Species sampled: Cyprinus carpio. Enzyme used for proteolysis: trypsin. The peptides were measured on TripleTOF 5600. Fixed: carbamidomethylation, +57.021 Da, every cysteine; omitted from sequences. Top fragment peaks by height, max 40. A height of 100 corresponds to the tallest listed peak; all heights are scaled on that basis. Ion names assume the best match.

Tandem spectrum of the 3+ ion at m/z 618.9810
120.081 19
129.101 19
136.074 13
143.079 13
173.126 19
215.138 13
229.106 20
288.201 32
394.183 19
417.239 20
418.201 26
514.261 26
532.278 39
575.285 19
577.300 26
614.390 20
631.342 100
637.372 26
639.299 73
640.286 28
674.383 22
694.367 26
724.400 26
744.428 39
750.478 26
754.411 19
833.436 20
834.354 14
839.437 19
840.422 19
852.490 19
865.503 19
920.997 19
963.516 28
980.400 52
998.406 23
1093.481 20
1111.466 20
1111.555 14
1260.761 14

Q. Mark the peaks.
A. {"y2": 288.201, "y3": 417.239, "y4": 532.278, "y5": 631.342, "y6": 744.428, "y14^2": 833.436, "b8": 998.406, "y4-H2O": 514.261, "b8-H2O": 980.400, "b9-H2O": 1093.481}

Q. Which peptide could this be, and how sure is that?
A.
1. (ac)-M(ox)NVEHEVTLLVDEIR (near certain, 99%)

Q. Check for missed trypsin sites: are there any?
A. Missed cleavages: none.

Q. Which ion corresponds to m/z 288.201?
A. The ion at m/z 288.201 is y2, corresponding to the last 2 residues (IR), charge 1+.

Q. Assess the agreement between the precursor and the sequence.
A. Using the theoretical m/z of 618.9804, one obtains an error of +1.0 ppm.

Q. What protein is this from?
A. Costars family protein ABRACL (LOC109055565, A0A9Q9V0Q8), residues 26 to 40; the same sequence is also encoded elsewhere (other genes: 3).